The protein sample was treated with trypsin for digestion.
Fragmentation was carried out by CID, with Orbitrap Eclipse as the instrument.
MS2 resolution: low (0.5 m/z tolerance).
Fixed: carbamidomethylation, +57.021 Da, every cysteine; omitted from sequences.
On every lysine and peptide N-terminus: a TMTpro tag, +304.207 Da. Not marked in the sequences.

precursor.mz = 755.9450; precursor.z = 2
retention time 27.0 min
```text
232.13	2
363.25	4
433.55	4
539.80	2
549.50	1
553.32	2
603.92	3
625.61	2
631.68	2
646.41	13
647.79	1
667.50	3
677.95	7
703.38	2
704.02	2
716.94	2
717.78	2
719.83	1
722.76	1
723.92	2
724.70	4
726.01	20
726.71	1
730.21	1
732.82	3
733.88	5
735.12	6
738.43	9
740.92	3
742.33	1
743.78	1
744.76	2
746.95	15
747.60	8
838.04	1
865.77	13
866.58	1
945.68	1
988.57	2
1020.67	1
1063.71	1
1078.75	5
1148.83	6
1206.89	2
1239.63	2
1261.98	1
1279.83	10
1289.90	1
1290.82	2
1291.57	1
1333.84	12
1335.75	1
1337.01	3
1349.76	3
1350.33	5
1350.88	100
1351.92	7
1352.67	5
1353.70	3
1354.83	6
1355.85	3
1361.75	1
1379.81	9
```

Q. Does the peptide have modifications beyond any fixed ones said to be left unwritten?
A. Negative.

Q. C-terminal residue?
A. Arginine (R)

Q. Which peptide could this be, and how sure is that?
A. QKPGETSR
Probability: 0.95

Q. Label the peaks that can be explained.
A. y(3) at 363.25, b(1) at 433.55, y(6) at 646.41, parent-H2O++ at 746.95, b(2) at 865.77, b(2) M+1 at 866.58, y(7) at 1078.75, b(5) at 1148.83, b(7) at 1337.01

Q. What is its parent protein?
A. Activated RNA polymerase II transcriptional coactivator p15 (Sub1, P11031), residues 40 to 47.

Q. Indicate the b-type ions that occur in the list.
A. b1, b2, b5 and b7.

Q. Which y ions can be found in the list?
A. y3, y6 and y7.